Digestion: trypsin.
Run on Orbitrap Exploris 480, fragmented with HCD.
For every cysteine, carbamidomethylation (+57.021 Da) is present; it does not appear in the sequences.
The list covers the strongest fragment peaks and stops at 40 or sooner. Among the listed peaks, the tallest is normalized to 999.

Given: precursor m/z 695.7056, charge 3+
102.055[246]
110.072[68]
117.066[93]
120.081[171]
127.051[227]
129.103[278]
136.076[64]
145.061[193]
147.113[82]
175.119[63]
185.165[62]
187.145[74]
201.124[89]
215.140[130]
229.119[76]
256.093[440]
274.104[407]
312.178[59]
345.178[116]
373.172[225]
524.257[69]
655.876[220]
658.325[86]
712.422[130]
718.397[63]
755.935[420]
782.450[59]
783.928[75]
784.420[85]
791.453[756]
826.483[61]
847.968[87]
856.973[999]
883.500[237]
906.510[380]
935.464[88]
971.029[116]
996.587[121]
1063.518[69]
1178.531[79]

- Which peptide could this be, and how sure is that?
  GSEVMASIGEKLGSAAHTLVK (prob. 99%)

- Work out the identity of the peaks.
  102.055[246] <imm(E)>
110.072[68] <imm(H)>
117.066[93] <a(2)>
120.081[171] <unassigned>
127.051[227] <b(2)-H2O>
129.103[278] <y(1)-H2O>
136.076[64] <unassigned>
145.061[193] <b(2)>
147.113[82] <y(1)>
175.119[63] <unassigned>
185.165[62] <unassigned>
187.145[74] <internal TL-CO>
201.124[89] <internal SI>
215.140[130] <internal TL>
229.119[76] <internal EV>
256.093[440] <b(3)-H2O>
274.104[407] <b(3)>
312.178[59] <unassigned>
345.178[116] <a(4)>
373.172[225] <b(4)>
524.257[69] <unassigned>
655.876[220] <y(13)²⁺>
658.325[86] <unassigned>
712.422[130] <y(14)²⁺>
718.397[63] <unassigned>
755.935[420] <y(15)²⁺>
782.450[59] <y(16)-H2O²⁺>
783.928[75] <unassigned>
784.420[85] <unassigned>
791.453[756] <y(16)²⁺>
826.483[61] <y(8)>
847.968[87] <y(17)-H2O²⁺>
856.973[999] <y(17)²⁺>
883.500[237] <y(9)>
906.510[380] <y(18)²⁺>
935.464[88] <unassigned>
971.029[116] <y(19)²⁺>
996.587[121] <y(10)>
1063.518[69] <unassigned>
1178.531[79] <unassigned>